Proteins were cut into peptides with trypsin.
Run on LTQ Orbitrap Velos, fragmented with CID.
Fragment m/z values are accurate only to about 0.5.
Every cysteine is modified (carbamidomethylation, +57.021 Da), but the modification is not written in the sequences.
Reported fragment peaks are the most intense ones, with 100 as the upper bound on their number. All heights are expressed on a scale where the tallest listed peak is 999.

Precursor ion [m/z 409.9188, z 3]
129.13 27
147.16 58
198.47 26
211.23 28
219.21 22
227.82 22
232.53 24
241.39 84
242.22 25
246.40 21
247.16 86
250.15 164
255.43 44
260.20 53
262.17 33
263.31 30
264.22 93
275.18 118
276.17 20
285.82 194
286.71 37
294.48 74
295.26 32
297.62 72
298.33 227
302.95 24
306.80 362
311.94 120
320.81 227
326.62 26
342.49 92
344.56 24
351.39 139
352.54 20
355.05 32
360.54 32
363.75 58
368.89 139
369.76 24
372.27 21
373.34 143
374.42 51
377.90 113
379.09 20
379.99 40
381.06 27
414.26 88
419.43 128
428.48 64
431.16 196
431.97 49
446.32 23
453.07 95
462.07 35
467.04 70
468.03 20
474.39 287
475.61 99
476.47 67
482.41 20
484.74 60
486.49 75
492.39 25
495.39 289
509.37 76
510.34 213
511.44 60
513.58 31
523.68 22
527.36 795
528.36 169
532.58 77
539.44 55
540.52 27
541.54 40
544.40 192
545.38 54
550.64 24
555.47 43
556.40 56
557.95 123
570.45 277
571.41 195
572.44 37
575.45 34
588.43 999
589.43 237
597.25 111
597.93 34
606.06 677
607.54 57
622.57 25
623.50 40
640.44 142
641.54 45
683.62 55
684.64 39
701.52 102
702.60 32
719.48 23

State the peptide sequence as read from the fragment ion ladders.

A neutral mass of 1226.735 Da follows from the precursor at m/z 409.9188 with charge 3+.

From a start of water plus a proton (19.018), the y ions read from the C-terminal end:
y1 147.16: +128.14 = K/Q
y2 260.20: +113.04 = L/I
y3 373.34: +113.14 = L/I
y4 474.39: +101.05 = T
y5 588.43: +114.04 = N
y6 701.52: +113.09 = L/I
Spacing between the final y ion and MH+: 526.22 = a gap, not read here

From the N-terminus, the b series, with one proton (1.007) as its origin:
b 414.26: +413.25 = a gap, not read here
b 527.36: +113.10 = L/I
b 640.44: +113.08 = L/I

Partial sequence: [413.25 Da]LLNTLL(K/Q). I and L are not distinguished.

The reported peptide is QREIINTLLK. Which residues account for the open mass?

- QRE: calculated 413.202, observed 413.25
The peptide's calculated mass is 1226.735 Da.

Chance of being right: 0.99
What each peak is:
147.16 → y1
260.20 → y2
264.22 → b4 2+
311.94 → b5-H2O 2+
320.81 → b5 2+
351.39 → y6 2+
368.89 → b6-H2O 2+
373.34 → y3
374.42 → y3 isotope
377.90 → b6 2+
414.26 → b3
419.43 → b7-H2O 2+
474.39 → y4
509.37 → b4-H2O
510.34 → b4-NH3
511.44 → b4-NH3 isotope
527.36 → b4
528.36 → b4 isotope
570.45 → y5-H2O
588.43 → y5
589.43 → y5 isotope
640.44 → b5
641.54 → b5 isotope
701.52 → y6
702.60 → y6 isotope